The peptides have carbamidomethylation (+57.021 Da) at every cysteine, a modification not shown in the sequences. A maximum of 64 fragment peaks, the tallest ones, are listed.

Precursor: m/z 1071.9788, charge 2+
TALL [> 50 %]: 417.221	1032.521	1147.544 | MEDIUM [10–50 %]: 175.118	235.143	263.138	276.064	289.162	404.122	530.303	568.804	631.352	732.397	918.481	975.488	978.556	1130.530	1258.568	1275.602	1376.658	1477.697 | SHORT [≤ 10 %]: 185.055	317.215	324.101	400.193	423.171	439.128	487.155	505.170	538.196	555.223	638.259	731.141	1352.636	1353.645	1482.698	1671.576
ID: VYCDQTTQN(deam)GGWTTIQNR [very high]
Share of listed intensity explained: 86%; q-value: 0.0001; Organism: Salmo salar; Residues the ladder does not order: V1-Y2
Peak assignments:
ion	m/z
y1	175.118
a2	235.143
b2	263.138
int(CD)	276.064
y2	289.162
int(YC)	324.101
y3-NH3	400.193
int(CDQ)	404.122
y3	417.221
b3	423.171
int(YCD)	439.128
int(CDQT)	505.170
y4	530.303
b4	538.196
y5	631.352
y6	732.397
y7	918.481
y8	975.488
y9	1032.521
y10-NH3	1130.530
y10	1147.544
y11-NH3	1258.568
y11	1275.602
y12	1376.658
y13	1477.697

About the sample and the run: Origin (species): Salmo salar. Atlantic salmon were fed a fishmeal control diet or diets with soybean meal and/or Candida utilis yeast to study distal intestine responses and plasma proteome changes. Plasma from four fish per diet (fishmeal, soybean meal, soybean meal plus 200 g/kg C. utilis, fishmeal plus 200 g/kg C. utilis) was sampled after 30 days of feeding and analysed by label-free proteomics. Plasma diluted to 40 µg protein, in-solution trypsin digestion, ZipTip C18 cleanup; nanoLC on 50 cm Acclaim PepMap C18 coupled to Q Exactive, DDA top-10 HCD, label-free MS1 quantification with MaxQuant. Sample conditions: material: blood plasma. Peptides were produced with trypsin as the protease. Acquired on Q Exactive.